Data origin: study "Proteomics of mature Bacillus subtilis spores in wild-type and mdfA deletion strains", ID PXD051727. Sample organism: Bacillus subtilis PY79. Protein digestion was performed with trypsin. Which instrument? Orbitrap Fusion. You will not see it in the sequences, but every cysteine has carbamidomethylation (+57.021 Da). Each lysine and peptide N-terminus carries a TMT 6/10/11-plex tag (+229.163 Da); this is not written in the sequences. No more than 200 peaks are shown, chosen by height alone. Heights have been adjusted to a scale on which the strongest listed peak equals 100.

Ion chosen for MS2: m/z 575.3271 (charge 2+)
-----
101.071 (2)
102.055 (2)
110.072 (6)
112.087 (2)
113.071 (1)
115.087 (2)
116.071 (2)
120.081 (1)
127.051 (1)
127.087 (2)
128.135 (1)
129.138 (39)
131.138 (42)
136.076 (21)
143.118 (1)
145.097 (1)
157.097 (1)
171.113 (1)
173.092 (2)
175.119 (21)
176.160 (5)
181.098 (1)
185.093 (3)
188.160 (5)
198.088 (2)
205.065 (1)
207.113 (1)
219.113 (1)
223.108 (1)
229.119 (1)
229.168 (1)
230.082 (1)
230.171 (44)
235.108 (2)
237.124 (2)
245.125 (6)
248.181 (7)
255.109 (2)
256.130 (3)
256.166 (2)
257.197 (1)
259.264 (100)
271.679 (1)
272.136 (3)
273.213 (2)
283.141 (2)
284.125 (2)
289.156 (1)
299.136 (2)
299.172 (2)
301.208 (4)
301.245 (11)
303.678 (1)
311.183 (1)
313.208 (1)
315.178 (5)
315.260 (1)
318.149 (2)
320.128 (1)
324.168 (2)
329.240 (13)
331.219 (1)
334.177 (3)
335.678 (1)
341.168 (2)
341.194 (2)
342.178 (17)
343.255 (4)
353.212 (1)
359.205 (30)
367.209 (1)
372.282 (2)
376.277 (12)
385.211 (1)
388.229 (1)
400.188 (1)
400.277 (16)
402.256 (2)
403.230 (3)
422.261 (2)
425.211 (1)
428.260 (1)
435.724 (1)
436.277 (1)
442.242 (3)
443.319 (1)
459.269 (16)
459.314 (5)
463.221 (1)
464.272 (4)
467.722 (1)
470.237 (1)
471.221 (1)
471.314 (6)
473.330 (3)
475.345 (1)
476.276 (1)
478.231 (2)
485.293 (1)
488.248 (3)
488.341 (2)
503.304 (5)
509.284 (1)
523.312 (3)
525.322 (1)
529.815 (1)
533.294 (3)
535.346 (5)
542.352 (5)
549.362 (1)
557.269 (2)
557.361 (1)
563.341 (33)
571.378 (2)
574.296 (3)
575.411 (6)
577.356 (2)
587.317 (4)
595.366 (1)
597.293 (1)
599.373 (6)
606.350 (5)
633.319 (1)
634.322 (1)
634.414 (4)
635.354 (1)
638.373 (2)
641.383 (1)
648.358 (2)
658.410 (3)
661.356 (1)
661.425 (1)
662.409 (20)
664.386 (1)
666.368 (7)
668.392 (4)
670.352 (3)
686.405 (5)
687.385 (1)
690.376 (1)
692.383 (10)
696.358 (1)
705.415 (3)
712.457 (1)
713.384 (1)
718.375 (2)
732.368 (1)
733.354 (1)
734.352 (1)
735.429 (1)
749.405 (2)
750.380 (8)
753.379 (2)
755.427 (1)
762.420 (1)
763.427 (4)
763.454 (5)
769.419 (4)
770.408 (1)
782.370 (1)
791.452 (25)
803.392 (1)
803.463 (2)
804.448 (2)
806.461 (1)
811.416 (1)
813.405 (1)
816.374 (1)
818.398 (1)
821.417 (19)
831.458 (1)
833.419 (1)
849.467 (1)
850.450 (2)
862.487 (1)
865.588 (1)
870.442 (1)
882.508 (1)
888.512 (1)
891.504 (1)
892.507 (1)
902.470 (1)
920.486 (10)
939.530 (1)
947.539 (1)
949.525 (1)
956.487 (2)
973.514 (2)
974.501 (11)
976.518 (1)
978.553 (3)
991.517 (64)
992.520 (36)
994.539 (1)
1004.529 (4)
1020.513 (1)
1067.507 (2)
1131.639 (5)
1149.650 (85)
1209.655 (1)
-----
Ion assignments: 175.119 [y(1) +R] | 359.205 [y(3) +PS] | 488.248 [y(4) +E] | 587.317 [y(5) +V] | 750.380 [y(6) +Y] | 821.417 [y(7) +A] | 329.240 [b(1) +V] | 400.277 [b(2) +A] | 563.341 [b(3) +Y] | 662.409 [b(4) +V] | 791.452 [b(5) +E] | 888.512 [b(6) +P] | 245.125 [y(2)-NH3] | 341.194 [y(3)-H2O] | 342.178 [y(3)-NH3] | 470.237 [y(4)-H2O] | 471.221 [y(4)-NH3] | 732.368 [y(6)-H2O] | 733.354 [y(6)-NH3] | 301.245 [a(1)] | 372.282 [a(2)] | 535.346 [a(3)] | 634.414 [a(4)] | 763.454 [a(5)] | 1149.650 [precursor] | 334.177 [int AYV] | 463.221 [int AYVE] | 102.055 [Imm-E] | 112.087 [Imm-R-NH3] | 136.076 [Imm-Y] | 230.171 [whole tag] | 128.135 [reporter] | 129.138 [reporter] | 131.138 [reporter]
Candidate: VAYVEPSR
Chance of being right: 0.99
Lower-ranked matches: none in contention
Modifications: only the fixed ones
Elemental formula: C49[13C]4H85N12[15N]O15
Mass error: +0.3 ppm
Intensity explained: 46%
Bond coverage: 7 of 7
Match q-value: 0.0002
Source protein: Glycine--tRNA ligase alpha subunit (glyQ, P54380)
Residues: 50-57
Organism: Bacillus subtilis
Observed mass: 1148.640 Da